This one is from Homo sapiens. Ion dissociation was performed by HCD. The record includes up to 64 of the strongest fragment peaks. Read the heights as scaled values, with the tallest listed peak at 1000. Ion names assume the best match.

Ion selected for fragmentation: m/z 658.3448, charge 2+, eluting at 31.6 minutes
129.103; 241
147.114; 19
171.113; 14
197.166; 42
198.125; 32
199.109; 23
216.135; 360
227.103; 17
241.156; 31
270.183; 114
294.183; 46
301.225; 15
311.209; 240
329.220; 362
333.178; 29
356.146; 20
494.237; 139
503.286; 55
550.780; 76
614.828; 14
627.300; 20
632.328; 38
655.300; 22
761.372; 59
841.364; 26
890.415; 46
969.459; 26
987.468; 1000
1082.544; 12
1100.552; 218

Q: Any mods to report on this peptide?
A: No, none.

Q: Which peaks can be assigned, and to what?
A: y9 (987.468) | b3 (329.220) | b2 (216.135) | y1-H2O (129.103) | b3-H2O (311.209) | y10 (1100.552) | y9++ (494.237) | y10++ (550.780) | y7 (761.372) | y5 (503.286) | y8 (890.415) | y6 (632.328) | b2-H2O (198.125) | y3 (333.178) | y9-H2O (969.459) | b2-NH3 (199.109) | int. PEEEGL (655.300) | int. PEE (356.146) | y1 (147.114) | int. PE (227.103) | a3 (301.225) | int. GL (171.113) | y11++ (614.828) | y10-H2O (1082.544)

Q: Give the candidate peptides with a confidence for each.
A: {"SKLPEEEGLGEK": 0.99}

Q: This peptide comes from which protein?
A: Snurportin-1 (SNUPN, O95149), residues 210 to 221.